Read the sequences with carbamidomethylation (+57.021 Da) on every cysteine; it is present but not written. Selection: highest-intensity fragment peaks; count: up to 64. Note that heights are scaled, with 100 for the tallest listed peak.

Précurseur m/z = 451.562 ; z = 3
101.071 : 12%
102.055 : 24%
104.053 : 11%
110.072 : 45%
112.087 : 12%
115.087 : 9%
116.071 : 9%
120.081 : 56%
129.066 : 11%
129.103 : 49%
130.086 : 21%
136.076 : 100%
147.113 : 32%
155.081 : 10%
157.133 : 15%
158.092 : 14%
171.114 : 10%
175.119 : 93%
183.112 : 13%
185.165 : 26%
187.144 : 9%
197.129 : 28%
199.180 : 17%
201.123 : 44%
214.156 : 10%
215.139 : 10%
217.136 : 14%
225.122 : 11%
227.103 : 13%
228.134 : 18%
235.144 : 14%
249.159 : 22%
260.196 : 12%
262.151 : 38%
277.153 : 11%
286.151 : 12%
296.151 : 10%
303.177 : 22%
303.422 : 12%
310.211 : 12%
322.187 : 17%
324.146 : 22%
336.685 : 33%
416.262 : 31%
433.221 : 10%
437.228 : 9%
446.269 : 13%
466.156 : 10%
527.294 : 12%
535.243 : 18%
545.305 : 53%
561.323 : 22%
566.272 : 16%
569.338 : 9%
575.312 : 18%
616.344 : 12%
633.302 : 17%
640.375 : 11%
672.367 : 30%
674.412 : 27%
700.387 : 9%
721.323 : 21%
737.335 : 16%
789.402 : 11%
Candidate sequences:
1) HWLENGAEIQR (99%)
Modified residues: none
Chemical formula: C59H89N19O18
Calculated monoisotopic mass: 1351.6633 Da
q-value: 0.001
Source protein: Aspartoacylase (ASPA, P45381)
Position in protein: 33-43
Organism: Homo sapiens
Neutral mass: 1351.664 Da
Order not fixed by the main ion series: H1-W2, N5-G6
Ion assignments: {"imm Q": 101.071, "imm E": 102.055, "imm H": 110.072, "imm R-17": 112.087, "y1-17": 158.092, "y1": 175.119, "y2-17": 286.151, "a2": 296.151, "y2": 303.177, "b2": 324.146, "y3": 416.262, "b3": 437.228, "y4-18": 527.294, "y4": 545.305, "b4": 566.272, "y5": 616.344, "b6": 737.335}

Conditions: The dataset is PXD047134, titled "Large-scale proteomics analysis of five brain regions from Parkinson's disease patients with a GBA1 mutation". Taxonomy: Homo sapiens. Recorded for this sample: material: brain tissue; clinical group: idiopathic Parkinson's disease. Proteolysis: trypsin. Mass spectrometer Q Exactive HF, fragmentation HCD.